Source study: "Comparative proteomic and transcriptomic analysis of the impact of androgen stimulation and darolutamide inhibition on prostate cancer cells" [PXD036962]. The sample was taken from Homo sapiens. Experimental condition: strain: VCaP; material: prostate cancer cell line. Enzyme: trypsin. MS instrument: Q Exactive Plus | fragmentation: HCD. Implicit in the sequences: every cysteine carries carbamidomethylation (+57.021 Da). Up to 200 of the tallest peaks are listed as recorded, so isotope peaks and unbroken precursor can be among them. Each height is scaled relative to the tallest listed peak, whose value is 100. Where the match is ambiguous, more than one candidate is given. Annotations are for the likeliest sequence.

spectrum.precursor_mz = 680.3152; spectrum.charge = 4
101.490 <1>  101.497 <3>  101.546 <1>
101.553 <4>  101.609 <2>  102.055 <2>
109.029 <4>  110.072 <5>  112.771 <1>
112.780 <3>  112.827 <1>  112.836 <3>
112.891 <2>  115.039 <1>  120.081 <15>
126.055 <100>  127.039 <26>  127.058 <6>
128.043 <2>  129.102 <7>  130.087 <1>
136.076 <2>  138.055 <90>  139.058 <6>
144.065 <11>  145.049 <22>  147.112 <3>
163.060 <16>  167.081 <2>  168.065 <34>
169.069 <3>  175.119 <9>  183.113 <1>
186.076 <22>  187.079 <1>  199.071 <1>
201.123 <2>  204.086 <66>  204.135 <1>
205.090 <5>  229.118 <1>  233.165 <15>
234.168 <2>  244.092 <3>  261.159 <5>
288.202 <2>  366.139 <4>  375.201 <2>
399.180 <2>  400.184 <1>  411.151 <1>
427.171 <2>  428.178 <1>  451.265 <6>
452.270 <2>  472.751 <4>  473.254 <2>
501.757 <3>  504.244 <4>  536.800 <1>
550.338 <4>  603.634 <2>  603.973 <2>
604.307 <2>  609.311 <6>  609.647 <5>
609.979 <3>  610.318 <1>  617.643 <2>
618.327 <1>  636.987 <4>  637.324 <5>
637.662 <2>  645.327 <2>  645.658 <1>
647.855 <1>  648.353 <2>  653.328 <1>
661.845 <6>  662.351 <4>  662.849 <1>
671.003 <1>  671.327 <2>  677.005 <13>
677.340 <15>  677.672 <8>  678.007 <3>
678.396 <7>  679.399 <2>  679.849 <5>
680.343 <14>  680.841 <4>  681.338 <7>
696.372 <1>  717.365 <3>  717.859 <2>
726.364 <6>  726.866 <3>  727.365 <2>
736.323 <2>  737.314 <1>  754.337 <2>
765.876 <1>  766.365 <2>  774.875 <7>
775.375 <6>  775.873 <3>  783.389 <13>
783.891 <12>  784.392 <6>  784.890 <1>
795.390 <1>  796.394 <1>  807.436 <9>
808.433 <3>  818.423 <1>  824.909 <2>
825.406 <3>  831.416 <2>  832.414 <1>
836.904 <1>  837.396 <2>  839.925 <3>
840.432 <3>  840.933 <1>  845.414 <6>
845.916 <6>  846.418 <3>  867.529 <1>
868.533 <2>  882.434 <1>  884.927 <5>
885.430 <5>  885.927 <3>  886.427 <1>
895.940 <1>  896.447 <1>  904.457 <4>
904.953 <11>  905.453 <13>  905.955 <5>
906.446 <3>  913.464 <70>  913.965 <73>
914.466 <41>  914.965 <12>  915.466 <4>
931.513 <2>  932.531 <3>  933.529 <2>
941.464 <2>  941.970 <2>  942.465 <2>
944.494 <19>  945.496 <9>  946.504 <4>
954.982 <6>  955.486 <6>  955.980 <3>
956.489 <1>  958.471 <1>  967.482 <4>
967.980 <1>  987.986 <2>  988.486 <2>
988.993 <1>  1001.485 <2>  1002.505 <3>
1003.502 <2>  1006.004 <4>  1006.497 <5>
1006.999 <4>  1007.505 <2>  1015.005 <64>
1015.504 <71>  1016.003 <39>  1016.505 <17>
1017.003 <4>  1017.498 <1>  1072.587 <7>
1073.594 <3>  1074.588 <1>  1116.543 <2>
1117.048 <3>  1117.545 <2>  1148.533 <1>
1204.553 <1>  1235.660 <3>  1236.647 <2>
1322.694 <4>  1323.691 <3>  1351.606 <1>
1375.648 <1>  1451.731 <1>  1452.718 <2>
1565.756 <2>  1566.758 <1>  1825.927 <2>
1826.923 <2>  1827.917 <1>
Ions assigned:
y(1) 175.119
y(2) 288.202
y(3) 451.265
y(4) 550.338
y(5) 678.396
y(6) 807.436
y(7) 944.494
y(7)^2 472.751
y(8) 1072.587
y(9) 1235.660
y(9)^2 618.327
y(10) 1322.694
y(10)^2 661.845
y(11) 1451.731
y(11)^2 726.364
y(12) 1565.756
y(12)^2 783.389
y(13)^2 839.925
b(2) 261.159
b(3) 375.201
b(4) 504.244
b(6) 754.337
b(7) 882.434
y(10)-NH3^2 653.328
y(11)-H2O^2 717.365
y(12)-NH3^2 774.875
y(13)-NH3^2 831.416
b(6)-H2O 736.323
b(6)-NH3 737.314
b(8)-H2O 1001.485
a(2) 233.165
ox HexNAc fragment 138.055
ox HexNAc fragment 144.065
ox HexNAc-2H2O 168.065
ox HexNAc-H2O 186.076
ox HexNAc 204.086
ox HexHexNAc 366.139
Y0^3 609.311
Y1^3 677.005
Y0^2 913.464
Y1^2 1015.005
Y2^2 1116.543
Y0 1825.927
internal-NE 244.092
Imm-E 102.055
Imm-H 110.072
Imm-F 120.081
Imm-Y 136.076
ox HexNAc fragment iso1 139.058
ox HexNAc-2H2O iso1 169.069
ox HexNAc-H2O iso1 187.079
ox HexNAc iso1 205.090
a(2) iso1 234.168
y(3) iso1 452.270
y(7)^2 iso1 473.254
Y0^3 iso1 609.647
Y0^3 iso2 609.979
Y0^3 iso3 610.318
y(10)^2 iso1 662.351
y(10)^2 iso2 662.849
Y1^3 iso1 677.340
Y1^3 iso2 677.672
Y1^3 iso3 678.007
y(5) iso1 679.399
y(11)^2 iso1 726.866
y(11)^2 iso2 727.365
y(12)-NH3^2 iso1 775.375
y(12)-NH3^2 iso2 775.873
y(12)^2 iso1 783.891
y(12)^2 iso2 784.392
y(12)^2 iso3 784.890
y(6) iso1 808.433
y(13)^2 iso1 840.432
y(13)^2 iso2 840.933
Y0^2 iso1 913.965
Y0^2 iso2 914.466
Y0^2 iso3 914.965
y(7) iso1 945.496
y(7) iso2 946.504
Y1^2 iso1 1015.504
Y1^2 iso2 1016.003
Y1^2 iso3 1016.505
y(8) iso1 1073.594
y(8) iso2 1074.588
Y2^2 iso1 1117.048
Y2^2 iso2 1117.545
y(10) iso1 1323.691
y(12) iso1 1566.758
Y0 iso1 1826.923
Y0 iso2 1827.917
What it could be:
1. FLN(HexNAc2Hex3)ESYKHEQVYIR 90%
Elemental formula: C118H180N24O49
Mass error: -0.5 ppm
Intensity explained: 68%
Bonds covered: 13 of 13
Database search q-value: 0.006
Organism: Homo sapiens
Neutral mass: 2717.232 Da